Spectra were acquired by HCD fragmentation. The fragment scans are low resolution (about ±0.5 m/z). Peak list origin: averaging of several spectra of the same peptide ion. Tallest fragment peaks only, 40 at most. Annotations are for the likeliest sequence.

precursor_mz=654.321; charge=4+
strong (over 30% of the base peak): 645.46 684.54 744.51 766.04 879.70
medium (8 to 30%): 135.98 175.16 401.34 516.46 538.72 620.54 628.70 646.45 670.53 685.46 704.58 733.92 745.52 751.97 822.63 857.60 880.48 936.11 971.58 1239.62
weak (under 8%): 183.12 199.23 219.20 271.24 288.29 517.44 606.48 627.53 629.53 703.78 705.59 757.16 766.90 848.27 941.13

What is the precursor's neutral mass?
Using (m/z − 1.00728) × 4, the mass is 2613.255 Da.

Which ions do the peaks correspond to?
m/z 175.16: y1 +R
m/z 288.29: y2 +I
m/z 401.34: y3 +I
m/z 516.46: y4 +D
m/z 645.46: y5 +E
m/z 744.51: y6 +V
m/z 857.60: y7 +L
m/z 971.58: y8 +N
m/z 538.72: b8^2
m/z 1239.62: b9 +Y
m/z 620.54: b9^2
m/z 684.54: b10^2 +Q
m/z 766.04: b11^2 +Y
m/z 822.63: b12^2 +L
m/z 879.70: b13^2 +N
m/z 936.11: b14^2 +L
m/z 271.24: y2-NH3
m/z 627.53: y5-H2O
m/z 219.20: a2
m/z 517.44: y4 13C
m/z 646.45: y5 13C
m/z 745.52: y6 13C

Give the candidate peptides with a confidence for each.
M[Oxidation]VYDRHEEYQYLNLVEDIIR
Posterior probability: 99%

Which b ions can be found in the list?
b8, b9, b10, b11, b12, b13 and b14.

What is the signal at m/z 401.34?
The peak at m/z 401.34 is y3: the last 3 residues (IIR), charge 1+.

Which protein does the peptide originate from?
Bifunctional dihydrofolate reductase-thymidylate synthase (DRTS, O81395), residues 231 to 250.

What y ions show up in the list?
y1, y2, y3, y4, y5, y6, y7 and y8.